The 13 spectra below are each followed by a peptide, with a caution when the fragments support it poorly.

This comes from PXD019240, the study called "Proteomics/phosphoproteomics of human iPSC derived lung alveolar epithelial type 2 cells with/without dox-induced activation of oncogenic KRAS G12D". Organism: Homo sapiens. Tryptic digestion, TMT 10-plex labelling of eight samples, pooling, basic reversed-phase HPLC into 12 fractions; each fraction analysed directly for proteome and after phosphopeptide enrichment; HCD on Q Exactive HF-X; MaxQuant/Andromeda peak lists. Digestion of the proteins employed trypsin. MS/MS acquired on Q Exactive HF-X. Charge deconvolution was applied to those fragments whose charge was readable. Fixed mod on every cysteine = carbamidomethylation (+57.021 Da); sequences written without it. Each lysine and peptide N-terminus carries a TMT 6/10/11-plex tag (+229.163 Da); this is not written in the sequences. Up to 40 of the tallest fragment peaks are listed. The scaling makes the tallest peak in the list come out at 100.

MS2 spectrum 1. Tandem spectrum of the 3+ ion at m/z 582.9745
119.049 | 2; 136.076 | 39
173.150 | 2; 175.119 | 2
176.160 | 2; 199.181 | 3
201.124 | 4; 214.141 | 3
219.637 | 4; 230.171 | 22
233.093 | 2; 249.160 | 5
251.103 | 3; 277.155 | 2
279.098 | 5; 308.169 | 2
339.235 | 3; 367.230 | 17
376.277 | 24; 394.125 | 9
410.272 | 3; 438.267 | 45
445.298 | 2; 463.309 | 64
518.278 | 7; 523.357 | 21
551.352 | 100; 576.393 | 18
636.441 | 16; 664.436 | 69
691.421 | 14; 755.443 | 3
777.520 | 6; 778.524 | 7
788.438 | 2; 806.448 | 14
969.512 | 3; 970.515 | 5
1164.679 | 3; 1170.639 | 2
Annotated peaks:
- 175.119: y1
- 755.443: y6
- 518.278: b3
- 230.171: intact tag
Best match: SSNPMM(ox)VLQLPER [0.45] or SSNPM(ox)MVLQLPER [0.40]

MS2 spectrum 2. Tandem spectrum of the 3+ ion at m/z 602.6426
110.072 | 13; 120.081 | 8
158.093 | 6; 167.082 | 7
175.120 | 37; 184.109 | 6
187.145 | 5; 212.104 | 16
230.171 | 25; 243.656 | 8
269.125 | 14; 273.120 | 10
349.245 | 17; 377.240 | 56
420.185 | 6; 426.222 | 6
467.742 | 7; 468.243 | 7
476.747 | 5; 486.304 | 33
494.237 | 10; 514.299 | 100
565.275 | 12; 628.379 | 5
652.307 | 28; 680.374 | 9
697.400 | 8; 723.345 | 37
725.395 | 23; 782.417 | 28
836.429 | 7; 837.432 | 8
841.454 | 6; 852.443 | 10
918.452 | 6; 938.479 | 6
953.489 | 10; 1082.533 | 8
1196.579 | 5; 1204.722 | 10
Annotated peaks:
- 175.120: y1
- 494.237: y4
- 565.275: y5
- 652.307: y6
- 723.345: y7
- 836.429: y8
- 377.240: b1
- 514.299: b2
- 725.395: b4
- 782.417: b5
- 158.093: y1-NH3
- 273.120: y2-NH3
- 420.185: y3-NH3
- 426.222: b6-H2O^2+
- 476.747: b7-H2O^2+
- 349.245: a1
- 486.304: a2
- 697.400: a4
- 184.109: internal-PN-CO
- 212.104: internal-PN
- 269.125: internal-PNG
- 110.072: imm(H)
- 120.081: imm(F)
- 230.171: intact tag
Best match: FHPNGSTLASAGFDR [0.99]
Stretches of unproven order: P3-N4, S6-T7, G12-D14

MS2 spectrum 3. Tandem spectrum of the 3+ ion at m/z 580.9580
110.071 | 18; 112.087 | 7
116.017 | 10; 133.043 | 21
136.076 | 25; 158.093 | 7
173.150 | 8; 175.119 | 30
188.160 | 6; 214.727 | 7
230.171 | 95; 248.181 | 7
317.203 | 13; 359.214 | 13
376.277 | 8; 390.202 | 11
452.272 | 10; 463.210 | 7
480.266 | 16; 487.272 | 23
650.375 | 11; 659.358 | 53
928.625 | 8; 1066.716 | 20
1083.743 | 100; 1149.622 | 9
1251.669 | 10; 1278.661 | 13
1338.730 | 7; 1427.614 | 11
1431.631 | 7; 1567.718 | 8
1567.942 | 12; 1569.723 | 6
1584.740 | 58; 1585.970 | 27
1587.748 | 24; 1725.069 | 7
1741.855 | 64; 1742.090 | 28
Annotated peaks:
- 175.119: y1
- 463.210: y3
- 390.202: b1
- 1149.622: b5
- 1278.661: b6
- 158.093: y1-NH3
- 112.087: imm(R-NH3)
- 133.043: imm(C(cam))
- 230.171: intact tag
Best match: CLECKEQCR [0.90]
Stretches of unproven order: L2-K5, Q7-C8

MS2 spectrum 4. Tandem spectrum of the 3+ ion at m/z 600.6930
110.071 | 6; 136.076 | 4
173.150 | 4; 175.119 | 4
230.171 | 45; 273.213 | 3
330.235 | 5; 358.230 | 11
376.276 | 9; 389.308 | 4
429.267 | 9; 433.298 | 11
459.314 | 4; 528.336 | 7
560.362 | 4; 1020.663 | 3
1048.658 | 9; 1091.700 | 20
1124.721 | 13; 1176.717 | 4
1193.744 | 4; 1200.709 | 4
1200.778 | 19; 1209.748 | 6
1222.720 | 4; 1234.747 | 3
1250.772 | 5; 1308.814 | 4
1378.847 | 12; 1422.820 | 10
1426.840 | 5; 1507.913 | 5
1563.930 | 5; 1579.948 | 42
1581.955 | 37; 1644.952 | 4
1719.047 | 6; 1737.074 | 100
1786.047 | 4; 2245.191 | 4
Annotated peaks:
- 376.276: y1
- 358.230: b1
- 429.267: b2
- 528.336: b3
- 1048.658: b5
- 1176.717: b6
- 459.314: y2-CH4SO
- 560.362: y3-CH4SO
- 1378.847: y8-CH4SO
- 330.235: a1
- 1020.663: a5
- 136.076: imm(Y)
- 230.171: intact tag
Best match: QAVYKQTM(ox)K [0.90]
Stretches of unproven order: Y4-K5, T7-M8

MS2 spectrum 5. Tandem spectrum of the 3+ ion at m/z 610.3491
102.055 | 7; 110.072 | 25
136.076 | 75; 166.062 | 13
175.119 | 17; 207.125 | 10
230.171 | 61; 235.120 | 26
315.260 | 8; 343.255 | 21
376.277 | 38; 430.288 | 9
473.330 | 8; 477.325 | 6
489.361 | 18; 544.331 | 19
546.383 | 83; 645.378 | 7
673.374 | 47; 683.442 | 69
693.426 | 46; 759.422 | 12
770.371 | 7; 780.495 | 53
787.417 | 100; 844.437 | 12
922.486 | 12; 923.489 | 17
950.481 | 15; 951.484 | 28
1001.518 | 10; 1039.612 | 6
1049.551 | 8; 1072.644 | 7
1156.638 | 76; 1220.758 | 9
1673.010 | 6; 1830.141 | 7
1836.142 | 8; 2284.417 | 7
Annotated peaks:
- 376.277: y1
- 489.361: y2
- 546.383: y3
- 683.442: y4
- 780.495: y5
- 343.255: b1
- 430.288: b2
- 544.331: b3
- 673.374: b4
- 787.417: b5
- 950.481: b6
- 1049.551: b7
- 315.260: a1
- 645.378: a4
- 759.422: a5
- 922.486: a6
- 207.125: internal-PH-CO
- 235.120: internal-PH
- 102.055: imm(E)
- 110.072: imm(H)
- 136.076: imm(Y)
- 230.171: intact tag
Best match: ISNENYVPHGLK [0.99]
Stretches of unproven order: none

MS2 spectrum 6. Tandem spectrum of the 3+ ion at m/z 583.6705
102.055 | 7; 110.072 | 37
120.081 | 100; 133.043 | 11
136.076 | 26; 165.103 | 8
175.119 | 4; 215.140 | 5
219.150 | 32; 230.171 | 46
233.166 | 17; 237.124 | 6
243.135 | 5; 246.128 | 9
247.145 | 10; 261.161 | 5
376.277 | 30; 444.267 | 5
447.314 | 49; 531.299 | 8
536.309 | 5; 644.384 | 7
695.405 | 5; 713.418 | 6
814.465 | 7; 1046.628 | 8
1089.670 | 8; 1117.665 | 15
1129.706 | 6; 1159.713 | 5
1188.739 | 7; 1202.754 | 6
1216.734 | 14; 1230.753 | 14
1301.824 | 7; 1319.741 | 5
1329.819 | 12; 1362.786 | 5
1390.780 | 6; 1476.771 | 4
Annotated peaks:
- 376.277: y1
- 447.314: y2
- 444.267: b2
- 102.055: imm(E)
- 120.081: imm(F)
- 230.171: intact tag
Best match: VDPALGEFPFAK [0.90]
Stretches of unproven order: V1-D2, P3-F10

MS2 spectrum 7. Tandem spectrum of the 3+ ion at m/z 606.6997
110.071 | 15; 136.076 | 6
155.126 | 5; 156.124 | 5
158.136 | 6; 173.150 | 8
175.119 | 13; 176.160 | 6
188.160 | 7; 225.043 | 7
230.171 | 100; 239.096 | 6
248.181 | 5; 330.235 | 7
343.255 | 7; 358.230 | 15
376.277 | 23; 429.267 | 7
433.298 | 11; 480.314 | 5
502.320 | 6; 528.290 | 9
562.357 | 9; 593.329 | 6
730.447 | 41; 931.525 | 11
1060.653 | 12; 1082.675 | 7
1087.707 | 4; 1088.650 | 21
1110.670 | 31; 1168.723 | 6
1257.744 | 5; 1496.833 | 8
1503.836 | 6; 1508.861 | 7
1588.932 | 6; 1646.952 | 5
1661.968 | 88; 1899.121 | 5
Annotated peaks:
- 376.277: y1
- 562.357: y2
- 730.447: y4
- 1087.707: y5
- 358.230: b1
- 429.267: b2
- 1088.650: b6
- 330.235: a1
- 1060.653: a6
- 230.171: intact tag
Best match: QASSQKPAWK [0.99]
Stretches of unproven order: S3-Q5, P7-A8

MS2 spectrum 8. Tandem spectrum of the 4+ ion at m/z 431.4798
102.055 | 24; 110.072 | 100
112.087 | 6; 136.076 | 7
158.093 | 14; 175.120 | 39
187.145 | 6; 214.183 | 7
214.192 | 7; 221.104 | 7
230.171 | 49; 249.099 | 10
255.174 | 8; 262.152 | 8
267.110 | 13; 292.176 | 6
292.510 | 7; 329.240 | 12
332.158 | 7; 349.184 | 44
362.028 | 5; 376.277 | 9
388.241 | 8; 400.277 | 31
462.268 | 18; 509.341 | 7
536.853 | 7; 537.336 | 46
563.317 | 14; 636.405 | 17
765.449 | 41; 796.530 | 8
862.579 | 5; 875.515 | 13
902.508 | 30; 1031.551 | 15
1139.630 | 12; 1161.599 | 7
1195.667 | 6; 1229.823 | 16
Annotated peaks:
- 175.120: y1
- 262.152: y2
- 349.184: y3
- 462.268: y4
- 563.317: y5
- 329.240: b1
- 400.277: b2
- 537.336: b3
- 636.405: b4
- 765.449: b5
- 902.508: b6
- 1031.551: b7
- 158.093: y1-NH3
- 332.158: y3-NH3
- 509.341: a3
- 249.099: internal-EH-H2O
- 267.110: internal-EH
- 102.055: imm(E)
- 110.072: imm(H)
- 112.087: imm(R-NH3)
- 230.171: intact tag
Best match: VAHVEHEETLSSR [0.99]
Stretches of unproven order: none

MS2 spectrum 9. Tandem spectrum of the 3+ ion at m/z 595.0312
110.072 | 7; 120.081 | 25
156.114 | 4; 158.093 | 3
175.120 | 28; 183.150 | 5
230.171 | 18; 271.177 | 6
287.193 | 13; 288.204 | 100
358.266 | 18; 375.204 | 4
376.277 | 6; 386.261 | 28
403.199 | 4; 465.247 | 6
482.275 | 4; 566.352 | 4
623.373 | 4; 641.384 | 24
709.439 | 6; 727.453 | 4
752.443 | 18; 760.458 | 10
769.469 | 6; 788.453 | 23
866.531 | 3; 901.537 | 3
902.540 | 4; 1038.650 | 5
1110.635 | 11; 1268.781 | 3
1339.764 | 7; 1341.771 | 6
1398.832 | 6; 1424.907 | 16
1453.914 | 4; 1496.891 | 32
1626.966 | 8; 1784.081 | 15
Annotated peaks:
- 175.120: y1
- 288.204: y2
- 769.469: y6
- 1496.891: y13
- 287.193: b1
- 386.261: b2
- 641.384: b5
- 788.453: b6
- 901.537: b7
- 158.093: y1-NH3
- 271.177: y2-NH3
- 752.443: y6-NH3
- 566.352: b4-H2O
- 623.373: b5-H2O
- 358.266: a2
- 760.458: a6
- 403.199: internal-PTGF
- 482.275: internal-PIRD
- 120.081: imm(F)
- 230.171: intact tag
Best match: GVPTGFILPIRDIR [0.99]
Stretches of unproven order: P3-G5, P9-D12

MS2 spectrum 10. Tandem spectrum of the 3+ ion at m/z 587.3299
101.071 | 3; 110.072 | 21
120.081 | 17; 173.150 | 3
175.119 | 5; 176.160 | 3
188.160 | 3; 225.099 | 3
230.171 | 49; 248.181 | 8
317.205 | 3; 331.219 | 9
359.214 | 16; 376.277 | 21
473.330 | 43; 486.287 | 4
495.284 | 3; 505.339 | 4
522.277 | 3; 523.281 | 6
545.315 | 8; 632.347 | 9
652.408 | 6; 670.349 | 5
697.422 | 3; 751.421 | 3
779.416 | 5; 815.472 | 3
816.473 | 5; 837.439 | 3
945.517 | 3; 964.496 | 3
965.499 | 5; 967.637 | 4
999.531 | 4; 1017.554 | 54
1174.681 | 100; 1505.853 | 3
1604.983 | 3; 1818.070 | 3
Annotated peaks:
- 376.277: y1
- 473.330: y2
- 697.422: y4
- 317.205: b1
- 545.315: b3
- 632.347: b4
- 779.416: b5
- 964.496: b7
- 751.421: a5
- 101.071: imm(Q)
- 110.072: imm(H)
- 120.081: imm(F)
- 230.171: intact tag
Best match: SIDSFGQVSHPK [0.99]
Stretches of unproven order: I2-D3, G6-Q7, S9-H10

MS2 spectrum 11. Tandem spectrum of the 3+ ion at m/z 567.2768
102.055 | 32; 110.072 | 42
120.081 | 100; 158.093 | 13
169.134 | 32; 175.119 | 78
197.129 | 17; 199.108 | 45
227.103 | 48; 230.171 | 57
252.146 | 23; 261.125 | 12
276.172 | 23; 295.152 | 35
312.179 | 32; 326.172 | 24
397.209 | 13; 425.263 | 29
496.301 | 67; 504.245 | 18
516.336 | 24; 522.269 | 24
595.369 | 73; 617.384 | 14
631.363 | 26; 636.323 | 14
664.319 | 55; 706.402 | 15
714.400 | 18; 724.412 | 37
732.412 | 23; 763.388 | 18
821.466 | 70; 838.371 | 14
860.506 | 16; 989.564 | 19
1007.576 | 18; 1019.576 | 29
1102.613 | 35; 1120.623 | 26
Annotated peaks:
- 175.119: y1
- 522.269: y4
- 838.371: y7
- 664.319: b4
- 763.388: b5
- 158.093: y1-NH3
- 636.323: a4
- 102.055: imm(E)
- 230.171: intact tag
Best match: MSSEVVDSNPYSR [0.90]
Stretches of unproven order: M1-E4, D7-N9, P10-S12

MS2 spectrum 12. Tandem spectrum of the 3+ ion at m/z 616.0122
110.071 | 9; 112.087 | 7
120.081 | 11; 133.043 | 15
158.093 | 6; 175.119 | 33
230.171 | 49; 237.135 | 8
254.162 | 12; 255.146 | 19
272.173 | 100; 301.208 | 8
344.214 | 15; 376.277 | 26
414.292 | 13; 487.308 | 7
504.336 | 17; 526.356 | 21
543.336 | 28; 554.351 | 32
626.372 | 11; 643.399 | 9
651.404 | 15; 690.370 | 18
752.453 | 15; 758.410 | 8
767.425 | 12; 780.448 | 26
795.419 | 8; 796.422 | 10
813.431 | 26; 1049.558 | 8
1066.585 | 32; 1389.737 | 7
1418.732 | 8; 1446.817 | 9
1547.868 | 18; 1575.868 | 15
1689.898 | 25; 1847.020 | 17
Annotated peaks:
- 175.119: y1
- 272.173: y2
- 813.431: y7
- 1066.585: y9
- 344.214: b2
- 554.351: b4
- 651.404: b5
- 780.448: b6
- 158.093: y1-NH3
- 254.162: y2-H2O
- 255.146: y2-NH3
- 795.419: y7-H2O
- 1049.558: y9-NH3
- 526.356: a4
- 752.453: a6
- 112.087: imm(R-NH3)
- 230.171: intact tag
Best match: GGPLPEPRPLMAEPR [0.99]
Stretches of unproven order: G1-G2, P3-L4, P7-R8, P9-E13

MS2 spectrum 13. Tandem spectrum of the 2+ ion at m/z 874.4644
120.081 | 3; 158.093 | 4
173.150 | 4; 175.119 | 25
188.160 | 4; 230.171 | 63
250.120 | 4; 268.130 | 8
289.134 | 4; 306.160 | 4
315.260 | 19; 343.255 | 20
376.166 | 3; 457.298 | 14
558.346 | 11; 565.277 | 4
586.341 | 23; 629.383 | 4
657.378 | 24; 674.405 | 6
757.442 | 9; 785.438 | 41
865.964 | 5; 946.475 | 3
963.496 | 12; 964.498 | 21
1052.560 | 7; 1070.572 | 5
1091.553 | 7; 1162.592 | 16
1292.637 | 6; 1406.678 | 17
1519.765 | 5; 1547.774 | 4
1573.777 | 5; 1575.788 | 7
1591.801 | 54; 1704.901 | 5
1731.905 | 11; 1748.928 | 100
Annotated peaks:
- 175.119: y1
- 306.160: y2
- 565.277: y5
- 963.496: y9
- 1091.553: y10
- 1162.592: y11
- 343.255: b1
- 457.298: b2
- 586.341: b3
- 657.378: b4
- 785.438: b5
- 1070.572: b8
- 158.093: y1-NH3
- 289.134: y2-NH3
- 376.166: y3-NH3
- 946.475: y9-NH3
- 1052.560: b8-H2O
- 315.260: a1
- 558.346: a3
- 629.383: a4
- 757.442: a5
- 230.171: intact tag
Best match: LNEAQPSTIATSMR [0.99]
Stretches of unproven order: P6-T8, A10-S12